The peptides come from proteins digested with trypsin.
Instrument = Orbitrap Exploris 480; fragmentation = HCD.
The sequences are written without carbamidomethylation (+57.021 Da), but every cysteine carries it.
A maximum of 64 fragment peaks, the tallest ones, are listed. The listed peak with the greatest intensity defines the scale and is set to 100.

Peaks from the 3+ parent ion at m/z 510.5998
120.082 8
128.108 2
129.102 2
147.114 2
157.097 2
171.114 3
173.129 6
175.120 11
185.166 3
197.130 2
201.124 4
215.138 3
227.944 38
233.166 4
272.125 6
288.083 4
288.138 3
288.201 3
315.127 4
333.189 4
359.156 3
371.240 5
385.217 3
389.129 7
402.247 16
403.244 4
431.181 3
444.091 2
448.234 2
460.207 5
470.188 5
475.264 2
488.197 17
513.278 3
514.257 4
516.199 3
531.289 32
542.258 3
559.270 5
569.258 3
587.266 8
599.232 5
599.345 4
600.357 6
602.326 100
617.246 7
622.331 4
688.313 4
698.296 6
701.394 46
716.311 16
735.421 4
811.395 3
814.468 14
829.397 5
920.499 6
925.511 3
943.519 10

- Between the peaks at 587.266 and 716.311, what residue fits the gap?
  For a gap of 129.045, the match is glutamate (E), with residue mass 129.043.

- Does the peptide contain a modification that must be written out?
  No, there is none to report.

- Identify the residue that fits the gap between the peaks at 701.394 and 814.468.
  The peaks are 113.074 apart, matching leucine or isoleucine (L/I) with residue mass 113.084.

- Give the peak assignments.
  129.102 = internal GV-CO, 157.097 = internal GV, 171.114 = internal VA, 173.129 = a2+, 175.120 = y1+, 201.124 = b2+, 272.125 = internal DGV, 288.083 = internal DDG, 288.201 = y2+, 315.127 = internal AEN, 385.217 = y3-NH3+, 389.129 = internal TDDG, 402.247 = y3+, 431.181 = b4+, 460.207 = a5+, 470.188 = b5-H2O+, 488.197 = b5+, 513.278 = y4-H2O+, 514.257 = y4-NH3+, 531.289 = y4+, 559.270 = a6+, 569.258 = b6-H2O+, 587.266 = b6+, 602.326 = y5+, 688.313 = a7+, 698.296 = b7-H2O+, 701.394 = y6+, 716.311 = b7+, 811.395 = b8-H2O+, 814.468 = y7+, 829.397 = b8+, 925.511 = y8-H2O+, 943.519 = y8+

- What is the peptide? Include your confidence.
  VTDDGVELVAENLR
Estimated confidence: very high
Alternatives: none

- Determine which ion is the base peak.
  That's y5+ at m/z 602.326, in other words the last 5 residues (AENLR), charge 1+.

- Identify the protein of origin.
  F-box/LRR-repeat protein 16 (Fbxl16, A2RT62, Mus musculus), residues 333 to 346 (other genes whose proteins hold it: 1).

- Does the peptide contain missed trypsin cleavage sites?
  No, none.

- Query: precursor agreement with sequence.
  The error is +2.8 ppm relative to the theoretical m/z of 510.5984.